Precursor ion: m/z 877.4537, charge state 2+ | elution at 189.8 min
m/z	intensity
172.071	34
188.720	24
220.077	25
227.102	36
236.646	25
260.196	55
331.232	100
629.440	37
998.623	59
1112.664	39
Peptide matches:
1) GGGDEPENGLEALAIALK - high, 90%
Precursor mass error: +2.0 ppm; Bonds covered: 5 of 17; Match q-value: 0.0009; Precursor neutral mass: 1752.893 Da
What each peak is: y3 = 331.23; y10 = 998.62; y2 = 260.20; y11 = 1112.66; internal EP = 227.10; b3 = 172.07

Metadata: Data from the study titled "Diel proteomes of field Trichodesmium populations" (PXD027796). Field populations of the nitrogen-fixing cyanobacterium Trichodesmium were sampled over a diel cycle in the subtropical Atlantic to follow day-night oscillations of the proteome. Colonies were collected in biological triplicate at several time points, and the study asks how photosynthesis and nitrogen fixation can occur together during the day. Experimental condition: organism: Trichodesmium; material: colonies of mixed morphology; setting: open ocean surface, subtropical Atlantic; extract: SDS protein extract, tryptic digest. Enzyme: trypsin. Mass spectrometer used: Q Exactive HF.